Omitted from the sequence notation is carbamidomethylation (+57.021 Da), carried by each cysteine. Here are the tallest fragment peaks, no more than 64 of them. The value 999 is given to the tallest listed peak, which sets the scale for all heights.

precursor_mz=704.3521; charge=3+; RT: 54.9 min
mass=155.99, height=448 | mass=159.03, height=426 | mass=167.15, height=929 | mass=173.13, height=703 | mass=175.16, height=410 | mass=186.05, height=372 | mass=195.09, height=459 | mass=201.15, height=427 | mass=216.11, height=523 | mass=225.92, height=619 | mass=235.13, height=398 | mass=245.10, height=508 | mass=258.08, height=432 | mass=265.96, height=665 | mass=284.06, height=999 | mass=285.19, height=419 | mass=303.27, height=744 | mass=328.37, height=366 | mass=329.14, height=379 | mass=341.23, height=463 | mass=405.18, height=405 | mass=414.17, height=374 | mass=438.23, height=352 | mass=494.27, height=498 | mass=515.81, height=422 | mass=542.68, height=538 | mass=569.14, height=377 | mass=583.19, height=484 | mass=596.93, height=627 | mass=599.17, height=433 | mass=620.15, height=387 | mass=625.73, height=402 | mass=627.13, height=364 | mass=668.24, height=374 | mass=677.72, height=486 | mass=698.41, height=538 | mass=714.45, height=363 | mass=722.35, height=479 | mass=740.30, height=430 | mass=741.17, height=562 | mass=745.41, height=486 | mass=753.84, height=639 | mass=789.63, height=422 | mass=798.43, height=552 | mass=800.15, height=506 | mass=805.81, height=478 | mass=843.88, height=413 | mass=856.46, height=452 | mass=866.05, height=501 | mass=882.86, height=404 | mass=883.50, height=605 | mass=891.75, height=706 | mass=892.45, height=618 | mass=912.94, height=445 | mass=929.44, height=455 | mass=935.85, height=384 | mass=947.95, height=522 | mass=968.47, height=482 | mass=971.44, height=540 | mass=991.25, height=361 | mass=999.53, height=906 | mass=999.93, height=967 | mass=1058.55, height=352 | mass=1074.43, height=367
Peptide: not identified

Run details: Proteins were proteolysed with trypsin. Fragmented using HCD. Fragment m/z values are accurate only to about 0.5.